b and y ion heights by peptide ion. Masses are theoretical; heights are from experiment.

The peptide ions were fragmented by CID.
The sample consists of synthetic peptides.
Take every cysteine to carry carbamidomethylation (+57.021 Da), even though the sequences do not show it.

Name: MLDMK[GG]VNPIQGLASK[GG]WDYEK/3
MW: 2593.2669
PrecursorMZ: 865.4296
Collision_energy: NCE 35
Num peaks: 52
245.132 20 b2
276.155 40 y2
360.159 240 b3
367.172 20 b5^2+
370.666 20 y5^2+
416.706 10 b6^2+
439.219 250 y3
473.728 80 b7^2+
491.199 90 b4
522.254 70 b8^2+
535.251 120 y7^2+
554.246 270 y4
570.770 120 y8^2+
578.796 80 b9^2+
627.312 70 y9^2+
642.826 50 b10^2+
655.822 180 y10^2+
671.336 130 b11^2+
719.852 180 y11^2+
727.878 130 b12^2+
733.337 390 b5
740.325 649 y5
763.397 130 b13^2+
776.394 110 y12^2+
824.920 689 y13^2+
832.406 599 b6
881.942 470 y14^2+
927.982 200 b15^2+
931.476 559 y15^2+
946.448 310 b7
982.463 260 y6
1021.022 170 b16^2+
1043.501 120 b8
1052.545 250 y16^2+
1069.495 749 y7
1078.535 180 b17^2+
1118.065 260 y17^2+
1140.532 649 y8
1156.585 210 b9
1160.067 100 b18^2+
1175.578 999 y18^2+
1224.588 120 b19^2+
1232.120 130 y19^2+
1253.616 120 y9
1284.644 110 b10
1310.638 440 y10
1341.665 60 b11
1438.696 250 y11
1454.749 70 b12
1525.786 40 b13
1612.819 20 b14
1648.833 30 y13

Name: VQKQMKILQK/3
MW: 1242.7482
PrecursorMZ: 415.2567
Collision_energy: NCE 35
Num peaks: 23
147.113 70 y1
228.134 120 b2
242.648 20 b4^2+
251.173 10 y4^2+
275.171 30 y2
308.168 10 b5^2+
356.229 30 b3
372.215 50 b6^2+
380.741 30 y6^2+
388.255 280 y3
428.757 40 b7^2+
444.770 80 y7^2+
484.288 60 b4
485.299 50 b8^2+
501.340 210 y4
508.818 999 y8^2+
549.329 160 b9^2+
572.847 240 y9^2+
615.328 30 b5
629.434 20 y5
743.423 10 b6
760.475 20 y6
888.534 40 y7

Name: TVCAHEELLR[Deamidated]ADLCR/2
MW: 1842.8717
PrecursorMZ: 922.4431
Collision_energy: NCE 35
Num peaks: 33
335.150 40 y2
361.154 40 b3
414.171 20 b7^2+
432.191 30 b4
448.234 509 y3
563.261 360 y4
569.250 180 b5
573.800 20 y9^2+
634.298 999 y5
698.293 320 b6
698.830 70 b12^2+
706.851 90 y11^2+
742.370 30 y12^2+
755.372 20 b13^2+
791.383 330 y6
822.385 370 y13^2+
827.335 280 b7
835.387 30 b14^2+
871.919 20 y14^2+
904.467 689 y7
940.419 280 b8
1017.551 160 y8
1053.503 549 b9
1146.594 210 y9
1210.589 100 b10
1275.636 210 y10
1281.626 120 b11
1396.653 250 b12
1412.695 90 y11
1483.732 40 y12
1509.737 40 b13
1643.763 20 y13
1669.767 40 b14

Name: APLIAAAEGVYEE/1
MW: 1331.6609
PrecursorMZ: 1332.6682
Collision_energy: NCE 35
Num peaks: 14
395.265 20 b4
466.302 60 b5
537.340 110 b6
608.377 100 b7
725.299 30 y6
737.419 220 b8
794.441 300 b9
796.336 70 y7
867.373 70 y8
893.509 999 b10
938.410 60 y9
1051.494 40 y10
1056.572 529 b11
1185.615 779 b12

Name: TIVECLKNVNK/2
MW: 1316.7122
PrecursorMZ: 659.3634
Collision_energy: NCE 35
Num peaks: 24
215.139 110 b2
261.156 110 y2
314.207 50 b3
360.224 40 y3
438.242 60 y7^2+
443.250 40 b4
474.267 270 y4
479.755 10 b8^2+
502.763 120 y8^2+
529.289 10 b9^2+
552.298 999 y9^2+
586.311 30 b10^2+
602.362 160 y5
603.281 70 b5
608.840 40 y10^2+
715.446 120 y6
716.365 100 b6
844.460 60 b7
875.477 260 y7
958.503 100 b8
1004.519 300 y8
1057.571 200 b9
1103.588 340 y9
1171.614 100 b10

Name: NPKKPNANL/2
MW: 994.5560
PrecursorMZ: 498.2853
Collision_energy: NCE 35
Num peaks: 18
212.103 80 b2
246.145 70 y2
283.176 20 b5^2+
317.182 190 y3
340.198 80 b3
375.716 130 b7^2+
392.737 589 y7^2+
432.738 470 b8^2+
441.264 999 y8^2+
468.293 190 b4
528.278 70 y5
565.346 10 b5
656.373 150 y6
679.389 10 b6
750.426 30 b7
784.468 70 y7
864.469 20 b8
881.520 20 y8

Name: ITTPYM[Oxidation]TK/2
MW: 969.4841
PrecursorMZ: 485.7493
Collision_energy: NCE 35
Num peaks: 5
215.139 285 b2
378.683 333 y6^2+
655.312 619 y5
756.360 999 y6
857.407 95 y7

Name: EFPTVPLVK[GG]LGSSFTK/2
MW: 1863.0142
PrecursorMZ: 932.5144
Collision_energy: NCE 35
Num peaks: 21
482.261 20 y4
569.293 20 y5
574.287 80 b5
626.314 70 y6
645.874 190 y11^2+
671.340 20 b6
695.409 60 y12^2+
739.398 80 y7
794.459 480 y14^2+
859.462 30 b15^2+
867.993 30 y15^2+
883.492 30 b8
981.536 130 y8
1080.605 40 y9
1125.630 20 b9
1193.689 20 y10
1238.714 10 b10
1290.742 999 y11
1389.810 20 y12
1490.858 10 y13
1587.911 20 y14

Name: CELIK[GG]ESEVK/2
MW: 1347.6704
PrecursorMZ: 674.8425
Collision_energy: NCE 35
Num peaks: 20
246.181 120 y2
290.081 300 b2
375.224 80 y3
403.165 649 b3
417.222 10 y6^2+
462.256 250 y4
473.764 80 y7^2+
516.249 200 b4
530.306 120 y8^2+
591.298 390 y5
594.827 20 y9^2+
601.790 20 b9^2+
758.387 140 b5
833.436 999 y6
887.429 120 b6
946.520 430 y7
974.461 40 b7
1059.604 400 y8
1103.504 150 b8
1202.572 140 b9